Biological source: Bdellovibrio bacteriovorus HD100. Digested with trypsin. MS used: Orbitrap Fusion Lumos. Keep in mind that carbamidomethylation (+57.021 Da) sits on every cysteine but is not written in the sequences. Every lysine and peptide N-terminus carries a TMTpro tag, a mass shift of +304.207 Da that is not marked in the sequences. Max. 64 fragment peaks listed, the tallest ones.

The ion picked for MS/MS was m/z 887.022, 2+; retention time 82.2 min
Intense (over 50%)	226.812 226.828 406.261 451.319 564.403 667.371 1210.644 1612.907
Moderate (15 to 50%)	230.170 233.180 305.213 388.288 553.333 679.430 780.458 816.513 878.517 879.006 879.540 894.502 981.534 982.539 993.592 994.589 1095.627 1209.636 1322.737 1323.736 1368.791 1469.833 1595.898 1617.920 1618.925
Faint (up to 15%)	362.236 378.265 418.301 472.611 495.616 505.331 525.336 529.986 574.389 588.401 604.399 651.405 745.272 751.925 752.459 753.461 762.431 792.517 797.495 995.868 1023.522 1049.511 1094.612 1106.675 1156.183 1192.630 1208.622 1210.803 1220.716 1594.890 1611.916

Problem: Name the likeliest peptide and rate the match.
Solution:
  TFNLNSLDIK, 99%

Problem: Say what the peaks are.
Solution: 451.319 y1 | 564.403 y2 | 679.430 y3 | 792.517 y4 | 879.540 y5 | 993.592 y6 | 1106.675 y7 | 1220.716 y8 | 406.261 b1 | 553.333 b2 | 667.371 b3 | 780.458 b4 | 894.502 b5 | 981.534 b6 | 1094.612 b7 | 1209.636 b8 | 1322.737 b9 | 1192.630 b8-NH3 | 378.265 a1 | 525.336 a2 | 752.459 a4 | 878.517 precursor-NH3 2+ | 305.213 intact tag | 994.589 y6 M+1

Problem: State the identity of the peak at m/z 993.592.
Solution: The ion observed at m/z 993.592 is y6. It represents the last 6 residues (NSLDIK), charge 1+.